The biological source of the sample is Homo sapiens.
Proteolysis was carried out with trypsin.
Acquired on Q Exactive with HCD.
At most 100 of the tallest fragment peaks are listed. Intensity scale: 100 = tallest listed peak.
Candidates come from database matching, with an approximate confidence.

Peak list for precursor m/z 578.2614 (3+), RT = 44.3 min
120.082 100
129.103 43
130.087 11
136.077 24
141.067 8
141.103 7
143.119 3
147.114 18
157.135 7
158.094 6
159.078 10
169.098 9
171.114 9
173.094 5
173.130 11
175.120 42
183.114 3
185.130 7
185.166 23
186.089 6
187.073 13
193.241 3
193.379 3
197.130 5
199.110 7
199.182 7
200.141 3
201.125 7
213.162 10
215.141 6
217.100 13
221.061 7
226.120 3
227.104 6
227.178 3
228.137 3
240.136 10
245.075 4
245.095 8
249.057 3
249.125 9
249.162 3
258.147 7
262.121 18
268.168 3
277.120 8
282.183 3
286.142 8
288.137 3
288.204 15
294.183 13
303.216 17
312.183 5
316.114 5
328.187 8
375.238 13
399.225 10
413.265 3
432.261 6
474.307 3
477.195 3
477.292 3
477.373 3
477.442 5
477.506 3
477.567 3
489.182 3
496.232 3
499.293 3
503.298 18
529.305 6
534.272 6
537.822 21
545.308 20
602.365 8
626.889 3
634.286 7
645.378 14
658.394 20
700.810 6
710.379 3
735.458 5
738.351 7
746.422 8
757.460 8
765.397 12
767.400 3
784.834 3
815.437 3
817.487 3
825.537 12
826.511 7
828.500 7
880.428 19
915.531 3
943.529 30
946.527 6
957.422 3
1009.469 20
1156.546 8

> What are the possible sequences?
FNADEFEDM(diox)VAEKR [probable, 90%]

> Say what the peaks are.
120.082 is Imm-F | 158.094 is y1-NH3 | 175.120 is y1 | 245.095 is b2-NH3 | 262.121 is b2 | 303.216 is y2 | 316.114 is internal ADE | 432.261 is y3 | 496.232 is y8-H2O^2+ | 503.298 is y4 | 602.365 is y5 | 634.286 is y10-H2O^2+ | 700.810 is y11^2+ | 765.397 is y6 | 784.834 is y13-NH3^2+ | 880.428 is y7 | 1009.469 is y8 | 1156.546 is y9

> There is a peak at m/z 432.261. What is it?
Peak at m/z 432.261, assigned y3: the last 3 residues (EKR), charge 1+.

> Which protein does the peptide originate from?
Large ribosomal subunit protein uL16 (RPL10, P27635), residues 176 to 189.